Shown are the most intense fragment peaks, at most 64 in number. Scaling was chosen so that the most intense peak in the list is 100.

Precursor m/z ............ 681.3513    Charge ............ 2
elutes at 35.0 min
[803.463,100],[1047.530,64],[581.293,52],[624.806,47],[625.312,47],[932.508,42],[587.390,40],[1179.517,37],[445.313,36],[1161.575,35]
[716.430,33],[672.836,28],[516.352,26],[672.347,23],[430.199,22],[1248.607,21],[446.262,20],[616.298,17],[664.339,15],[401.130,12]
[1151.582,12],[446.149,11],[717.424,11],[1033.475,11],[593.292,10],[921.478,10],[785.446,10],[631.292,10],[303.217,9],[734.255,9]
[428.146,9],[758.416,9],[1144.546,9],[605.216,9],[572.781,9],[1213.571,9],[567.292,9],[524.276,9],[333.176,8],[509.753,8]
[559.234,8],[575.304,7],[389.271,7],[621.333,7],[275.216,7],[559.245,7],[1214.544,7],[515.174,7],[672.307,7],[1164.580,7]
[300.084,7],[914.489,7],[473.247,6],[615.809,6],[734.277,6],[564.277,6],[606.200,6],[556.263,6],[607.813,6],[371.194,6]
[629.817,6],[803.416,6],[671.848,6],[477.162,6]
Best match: LSNDESEAAGLKK - 99%
Elemental formula: C56H96N16O23 | Theoretical neutral mass: 1360.6834 Da | Precursor mass error: +3.4 ppm | Intensity explained: 66% | Bond coverage: 9 of 12 | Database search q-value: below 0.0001 | Source protein: PH and SEC7 domain-containing protein 3 (PSD3, Q9NYI0) | Organism: Homo sapiens | Measured neutral mass: 1360.688 Da | Termini: one end was not made by the enzyme
Peak identities: 430.199 is b4; 445.313 is y4; 446.149 is int(SNDE); 516.352 is y5; 524.276 is y10^2+; 559.234 is b5; 572.781 is y11-NH3^2+; 581.293 is y11^2+; 587.390 is y6; 615.809 is y12-H2O^2+; 616.298 is y12-NH3^2+; 624.806 is y12^2+; 625.312 is y12^2+ 13C; 672.347 is p-H2O^2+; 672.836 is p-NH3^2+; 716.430 is y7; 785.446 is y8-H2O; 803.463 is y8; 914.489 is y9-H2O; 932.508 is y9; 1047.530 is y10; 1144.546 is y11-NH3; 1161.575 is y11; 1248.607 is y12

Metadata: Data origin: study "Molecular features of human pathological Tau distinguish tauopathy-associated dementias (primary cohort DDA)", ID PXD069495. Derived from Homo sapiens. Sample conditions: material: cerebral cortex; clinical group: chronic traumatic encephalopathy; extract: sarkosyl-insoluble fraction. The digestion used trypsin. Mass spectrometer: timsTOF Pro.